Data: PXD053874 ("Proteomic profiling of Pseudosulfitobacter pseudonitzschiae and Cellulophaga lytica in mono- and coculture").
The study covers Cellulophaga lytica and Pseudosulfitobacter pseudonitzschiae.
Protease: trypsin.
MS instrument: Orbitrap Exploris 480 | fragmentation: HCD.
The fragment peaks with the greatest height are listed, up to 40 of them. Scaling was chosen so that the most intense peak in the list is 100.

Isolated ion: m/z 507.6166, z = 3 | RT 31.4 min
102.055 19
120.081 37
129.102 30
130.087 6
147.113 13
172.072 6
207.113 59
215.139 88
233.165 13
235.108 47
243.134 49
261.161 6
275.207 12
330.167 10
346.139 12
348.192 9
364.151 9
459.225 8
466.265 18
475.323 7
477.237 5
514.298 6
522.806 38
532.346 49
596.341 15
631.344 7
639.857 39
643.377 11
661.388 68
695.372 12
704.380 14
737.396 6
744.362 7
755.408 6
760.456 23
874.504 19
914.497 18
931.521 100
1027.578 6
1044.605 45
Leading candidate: LESFLGNVEGSLKK 0.99
Mods: none
Formula: C68H113N17O22
Share of listed intensity explained: 99%
Protein match: Histone family protein DNA-binding protein (Celly_3180, F0REI2)
Species: Cellulophaga lytica
Neutral mass: 1519.828 Da
Peptide ends: one end was not made by the enzyme
Identified fragments: 102.055 (imm(E)); 120.081 (imm(F)); 129.102 (y1-H2O+); 130.087 (y1-NH3+); 147.113 (y1+); 172.072 (internal-GN); 207.113 (internal-SF-CO); 215.139 (a2+); 233.165 (internal-FL-CO); 235.108 (internal-SF); 243.134 (b2+); 261.161 (internal-FL); 275.207 (y2+); 330.167 (b3+); 346.139 (internal-ESF-H2O); 348.192 (internal-SFL); 364.151 (internal-ESF); 459.225 (b4-H2O+); 466.265 (y9++); 475.323 (y4+); 477.237 (b4+); 514.298 (y10-NH3++); 522.806 (y10++); 532.346 (y5+); 596.341 (y11++); 631.344 (y12-NH3++); 639.857 (y12++); 643.377 (y6-H2O+); 661.388 (y6+); 695.372 (y13-H2O++); 704.380 (y13++); 744.362 (b7-NH3+); 760.456 (y7+); 874.504 (y8+); 914.497 (y9-NH3+); 931.521 (y9+); 1027.578 (y10-NH3+); 1044.605 (y10+)